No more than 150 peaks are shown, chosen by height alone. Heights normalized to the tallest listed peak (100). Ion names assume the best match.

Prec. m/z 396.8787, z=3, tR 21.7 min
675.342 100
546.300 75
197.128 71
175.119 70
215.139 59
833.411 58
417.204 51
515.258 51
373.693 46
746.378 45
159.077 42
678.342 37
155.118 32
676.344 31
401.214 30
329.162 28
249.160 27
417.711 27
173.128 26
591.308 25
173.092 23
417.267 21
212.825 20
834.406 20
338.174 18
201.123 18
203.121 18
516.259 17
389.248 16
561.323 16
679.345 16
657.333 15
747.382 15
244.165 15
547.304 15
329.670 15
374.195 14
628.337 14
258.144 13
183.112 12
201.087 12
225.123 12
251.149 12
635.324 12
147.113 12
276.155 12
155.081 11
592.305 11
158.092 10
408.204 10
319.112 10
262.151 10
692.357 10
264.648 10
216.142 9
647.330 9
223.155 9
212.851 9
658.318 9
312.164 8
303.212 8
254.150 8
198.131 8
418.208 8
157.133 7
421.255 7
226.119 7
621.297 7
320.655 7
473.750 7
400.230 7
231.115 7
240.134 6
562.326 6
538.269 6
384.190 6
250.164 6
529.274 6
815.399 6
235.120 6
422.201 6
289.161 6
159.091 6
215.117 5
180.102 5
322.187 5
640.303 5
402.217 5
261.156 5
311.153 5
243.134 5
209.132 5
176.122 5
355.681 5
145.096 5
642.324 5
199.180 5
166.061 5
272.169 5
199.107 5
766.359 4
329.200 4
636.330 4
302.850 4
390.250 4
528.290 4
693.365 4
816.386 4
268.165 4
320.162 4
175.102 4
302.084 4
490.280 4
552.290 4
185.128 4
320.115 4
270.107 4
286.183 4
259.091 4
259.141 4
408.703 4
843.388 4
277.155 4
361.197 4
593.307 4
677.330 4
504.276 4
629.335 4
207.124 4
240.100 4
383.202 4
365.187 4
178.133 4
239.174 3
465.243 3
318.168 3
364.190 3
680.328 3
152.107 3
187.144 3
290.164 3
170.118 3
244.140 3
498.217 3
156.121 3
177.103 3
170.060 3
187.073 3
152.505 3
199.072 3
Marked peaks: 175.119: y1 +R; 303.212: y2 +K; 209.132: y3^2 +N; 546.300: y4 +E; 675.342: y5 +E; 338.174: y5^2; 746.378: y6 +A; 373.693: y6^2; 833.411: y7 +S; 417.204: y7^2; 473.750: y8^2 +L; 243.134: b2 +EL; 158.092: y1-NH3; 400.230: y3-NH3; 528.290: y4-H2O; 529.274: y4-NH3; 264.648: y4-H2O^2; 657.333: y5-H2O; 658.318: y5-NH3; 815.399: y7-H2O; 816.386: y7-NH3; 408.204: y7-H2O^2; 225.123: b2-H2O; 215.139: a2; 159.077: internal-SA; 173.092: internal-AE-CO; 173.128: internal-LS-CO; 183.112: internal-LS-H2O; 201.087: internal-AE; 201.123: internal-LS; 259.091: internal-EE; 176.122: y1 M+1; 216.142: a2 M+1; 374.195: y6^2 M+1; 408.703: y7-H2O^2 M+1; 547.304: y4 M+1; 676.344: y5 M+1; 747.382: y6 M+1
Candidate: ELLSAEENKR
Estimated confidence: 0.99
Could also be: none
Modified residues: none; Elemental formula: C49H85N15O19; Monoisotopic mass: 1187.6146 Da; Share of listed intensity explained: 46%; Source protein: SAFB-like transcription modulator (SLTM, Q9NWH9); Organism: Homo sapiens; Neutral mass: 1187.614 Da
Probable second peptide in the scan: HLAVMPHPER, charge 3, m/z 396.21; its peaks: 251.149: b2; 322.187: b3; 401.214: y3; 421.255: b4; 538.269: y4; 635.324: y5

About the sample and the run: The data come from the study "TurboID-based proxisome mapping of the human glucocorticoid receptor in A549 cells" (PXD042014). This one is from Homo sapiens. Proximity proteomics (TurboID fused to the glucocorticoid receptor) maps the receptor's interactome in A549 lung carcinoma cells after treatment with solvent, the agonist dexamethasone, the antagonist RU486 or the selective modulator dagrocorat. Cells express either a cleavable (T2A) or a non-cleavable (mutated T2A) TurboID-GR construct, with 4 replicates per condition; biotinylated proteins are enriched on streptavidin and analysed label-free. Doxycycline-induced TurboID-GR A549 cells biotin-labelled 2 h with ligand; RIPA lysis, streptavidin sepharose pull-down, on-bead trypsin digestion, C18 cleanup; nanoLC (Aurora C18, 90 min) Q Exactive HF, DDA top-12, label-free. Conditions of this sample: strain: A549; material: cells; extract: streptavidin pull-down of biotinylated proteins. The digestion used trypsin. Fragmentation was carried out by HCD, with Q Exactive HF as the instrument.